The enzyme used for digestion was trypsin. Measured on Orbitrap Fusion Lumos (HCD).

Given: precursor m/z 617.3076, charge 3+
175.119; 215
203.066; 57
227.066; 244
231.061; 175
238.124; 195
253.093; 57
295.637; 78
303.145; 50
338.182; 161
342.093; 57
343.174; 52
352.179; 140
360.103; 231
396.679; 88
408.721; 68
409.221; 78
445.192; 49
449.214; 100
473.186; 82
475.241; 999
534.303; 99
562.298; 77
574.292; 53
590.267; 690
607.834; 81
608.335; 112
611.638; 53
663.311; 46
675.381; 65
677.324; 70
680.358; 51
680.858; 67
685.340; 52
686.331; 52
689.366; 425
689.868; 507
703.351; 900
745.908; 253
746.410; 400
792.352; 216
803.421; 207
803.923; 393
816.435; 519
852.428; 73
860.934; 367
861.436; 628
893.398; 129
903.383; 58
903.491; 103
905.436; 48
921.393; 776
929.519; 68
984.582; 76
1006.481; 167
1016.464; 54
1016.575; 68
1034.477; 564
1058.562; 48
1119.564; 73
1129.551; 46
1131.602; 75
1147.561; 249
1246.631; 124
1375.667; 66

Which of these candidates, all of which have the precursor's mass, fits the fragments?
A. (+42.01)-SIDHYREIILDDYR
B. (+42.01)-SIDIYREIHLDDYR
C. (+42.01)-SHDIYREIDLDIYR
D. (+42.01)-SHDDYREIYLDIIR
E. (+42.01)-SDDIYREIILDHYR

E. How many b and y ions does each candidate match? 3 for A, 3 for B, 3 for C, 3 for D and 25 for E.

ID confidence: almost certain
Assigned peaks:
175.119 → y1
203.066 → int DD-28
227.066 → b2-18
231.061 → int DD
238.124 → y3(2+)
253.093 → int DH
295.637 → y4(2+)
338.182 → y2
342.093 → b3-18
343.174 → y5-18(2+)
352.179 → y5(2+)
360.103 → b3
396.679 → b6(2+)
408.721 → y6(2+)
445.192 → a4
449.214 → int YRE
473.186 → b4
475.241 → y3
562.298 → int IYRE
574.292 → y13(3+)
590.267 → y4
607.834 → y9(2+)
608.335 → y9(2+) iso1
680.358 → y10-18(2+)
680.858 → y10-17(2+)
685.340 → y5-18
686.331 → y5-17
689.366 → y10(2+)
689.868 → y10(2+) iso1
703.351 → y5
745.908 → y11(2+)
746.410 → y11(2+) iso1
792.352 → b6
803.421 → y12(2+)
803.923 → y12(2+) iso1
816.435 → y6
852.428 → y13-17(2+)
860.934 → y13(2+)
861.436 → y13(2+) iso1
893.398 → a7
903.383 → b7-18
921.393 → b7
929.519 → y7
1006.481 → a8
1016.464 → b8-18
1034.477 → b8
1058.562 → y8
1119.564 → a9
1129.551 → b9-18
1147.561 → b9
1375.667 → b11